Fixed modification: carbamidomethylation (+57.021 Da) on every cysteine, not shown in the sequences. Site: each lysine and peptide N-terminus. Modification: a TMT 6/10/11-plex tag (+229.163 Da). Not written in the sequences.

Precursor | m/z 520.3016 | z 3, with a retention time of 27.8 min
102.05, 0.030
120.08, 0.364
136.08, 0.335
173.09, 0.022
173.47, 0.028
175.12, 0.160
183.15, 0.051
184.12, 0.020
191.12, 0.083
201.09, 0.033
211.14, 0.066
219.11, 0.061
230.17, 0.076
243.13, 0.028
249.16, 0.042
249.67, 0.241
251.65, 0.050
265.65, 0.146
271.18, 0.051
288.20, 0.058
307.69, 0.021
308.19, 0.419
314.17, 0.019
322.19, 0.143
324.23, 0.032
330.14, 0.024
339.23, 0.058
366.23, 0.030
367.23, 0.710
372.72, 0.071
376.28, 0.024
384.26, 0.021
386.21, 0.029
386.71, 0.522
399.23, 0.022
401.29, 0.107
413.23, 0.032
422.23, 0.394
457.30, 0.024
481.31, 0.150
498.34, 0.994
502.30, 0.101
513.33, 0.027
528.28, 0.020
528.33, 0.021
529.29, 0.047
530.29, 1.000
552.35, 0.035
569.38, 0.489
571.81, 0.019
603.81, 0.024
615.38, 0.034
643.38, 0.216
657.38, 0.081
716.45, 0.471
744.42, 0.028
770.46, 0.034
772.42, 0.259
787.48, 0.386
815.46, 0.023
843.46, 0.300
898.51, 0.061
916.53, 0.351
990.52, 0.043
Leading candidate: HYIEAFAPLLR
Chance of being right: 0.99
PTMs: only the fixed ones
Theoretical neutral mass: 1557.8870 Da
Explained intensity: 89%
Bond coverage: 10 of 10
Taxon: Chaetomium thermophilum
Observed mass: 1557.883 Da
Peaks accounted for: imm(E) at 102.05 | imm(F) at 120.08 | imm(Y) at 136.08 | internal EA-CO at 173.09 | y1+ at 175.12 | internal PL-CO at 183.15 | b1++ at 184.12 | internal AF-CO at 191.12 | internal EA at 201.09 | internal PL at 211.14 | internal AF at 219.11 | tag ion at 230.17 | internal IE at 243.13 | y4++ at 249.67 | b2++ at 265.65 | y2-NH3+ at 271.18 | y2+ at 288.20 | internal IEA at 314.17 | b3++ at 322.19 | internal PLL at 324.23 | a1+ at 339.23 | b1+ at 367.23 | y3-NH3+ at 384.26 | b4++ at 386.71 | y3+ at 401.29 | b5-H2O++ at 413.23 | b5++ at 422.23 | y4-NH3+ at 481.31 | y4+ at 498.34 | a2+ at 502.30 | b2+ at 530.29 | y5-NH3+ at 552.35 | y5+ at 569.38 | a3+ at 615.38 | b3+ at 643.38 | y6+ at 716.45 | a4+ at 744.42 | b4+ at 772.42 | y7+ at 787.48 | a5+ at 815.46 | b5+ at 843.46 | y8-H2O+ at 898.51 | y8+ at 916.53 | b6+ at 990.52

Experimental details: Organism(s): Thermochaetoides thermophila. The sample: strain: CGMCC 3.17990; material: mycelium; medium: CCM medium; time: 3 days growth; temperature: 30, 50 and 55 °C mixed in one TMT set; fraction: 9. Protein cleavage by trypsin. These are HCD spectra acquired on Q Exactive Plus.